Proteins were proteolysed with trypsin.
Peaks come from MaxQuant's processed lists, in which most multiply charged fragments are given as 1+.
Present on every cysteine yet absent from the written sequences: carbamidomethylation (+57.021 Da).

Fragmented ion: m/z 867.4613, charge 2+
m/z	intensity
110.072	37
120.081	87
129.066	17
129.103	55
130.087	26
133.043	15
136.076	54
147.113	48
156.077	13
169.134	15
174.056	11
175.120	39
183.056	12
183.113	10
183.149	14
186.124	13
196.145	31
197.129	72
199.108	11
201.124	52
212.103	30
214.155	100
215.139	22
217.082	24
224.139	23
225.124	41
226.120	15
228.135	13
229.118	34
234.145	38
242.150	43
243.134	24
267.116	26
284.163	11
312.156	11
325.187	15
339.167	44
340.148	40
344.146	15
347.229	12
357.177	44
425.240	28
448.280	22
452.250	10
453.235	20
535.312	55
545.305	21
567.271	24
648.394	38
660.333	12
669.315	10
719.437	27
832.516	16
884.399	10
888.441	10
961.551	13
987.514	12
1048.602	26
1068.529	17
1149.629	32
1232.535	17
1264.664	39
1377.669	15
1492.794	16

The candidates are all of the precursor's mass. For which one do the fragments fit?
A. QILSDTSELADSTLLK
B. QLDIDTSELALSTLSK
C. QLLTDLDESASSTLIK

Option B. Number of matched b and y ions: 4 for A, 15 for B and 5 for C.

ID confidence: 99%
Labelled peaks: {"147.11": "y(1)", "234.15": "y(2)", "347.23": "y(3)", "448.28": "y(4)", "535.31": "y(5)", "648.39": "y(6)", "719.44": "y(7)", "832.52": "y(8)", "961.55": "y(9)", "1048.60": "y(10)", "1149.63": "y(11)", "1264.66": "y(12)", "1492.79": "y(14)", "242.15": "b(2)", "357.18": "b(3)", "129.10": "y(1)-H2O", "130.09": "y(1)-NH3", "224.14": "b(2)-H2O", "225.12": "b(2)-NH3", "339.17": "b(3)-H2O", "340.15": "b(3)-NH3", "452.25": "b(4)-H2O", "453.24": "b(4)-NH3", "567.27": "b(5)-H2O", "669.32": "b(6)-NH3", "884.40": "b(8)-H2O", "1068.53": "b(10)-H2O", "214.16": "a(2)", "183.11": "int LS-H2O", "197.13": "int TL-H2O", "201.12": "int LS", "215.14": "int TL", "217.08": "int DT", "229.12": "int LD", "243.13": "int EL", "344.15": "int DID"}